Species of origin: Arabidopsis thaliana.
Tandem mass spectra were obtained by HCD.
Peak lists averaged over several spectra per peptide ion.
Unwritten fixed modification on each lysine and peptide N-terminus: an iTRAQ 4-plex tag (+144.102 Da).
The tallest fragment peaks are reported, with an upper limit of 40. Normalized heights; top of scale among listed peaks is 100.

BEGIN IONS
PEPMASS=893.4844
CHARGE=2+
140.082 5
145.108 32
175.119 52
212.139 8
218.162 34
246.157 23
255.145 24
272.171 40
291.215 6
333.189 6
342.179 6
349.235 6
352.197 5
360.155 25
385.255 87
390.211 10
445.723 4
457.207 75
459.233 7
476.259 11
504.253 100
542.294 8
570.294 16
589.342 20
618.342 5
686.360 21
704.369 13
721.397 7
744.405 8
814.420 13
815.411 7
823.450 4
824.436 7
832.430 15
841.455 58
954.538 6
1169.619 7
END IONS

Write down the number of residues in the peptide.
Residues: 15.

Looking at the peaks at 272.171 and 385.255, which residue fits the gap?
Difference 113.084, in line with leucine or isoleucine (L/I) (residue mass 113.084).

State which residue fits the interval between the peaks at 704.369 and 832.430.
The gap comes to 128.061. The residue that fits is glutamine (Q), residue mass 128.059.

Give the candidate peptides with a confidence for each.
TSGNLSQIPPFDIPR
Match probability: 99%

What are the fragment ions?
175.119	y1
272.171	y2
385.255	y3
744.405	y6
841.455	y7
954.538	y8
246.157	b1
333.189	b2
390.211	b3
504.253	b4
704.369	b6
832.430	b7
255.145	y2-NH3
823.450	y7-H2O
824.436	y7-NH3
686.360	b6-H2O
814.420	b7-H2O
218.162	a1
476.259	a4
342.179	int. PPF
360.155	int. PFD
457.207	int. PPFD
570.294	int. PPFDI
145.108	cleaved tag
815.411	b7-H2O isotope

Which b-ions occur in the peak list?
b1, b2, b3, b4, b6 and b7.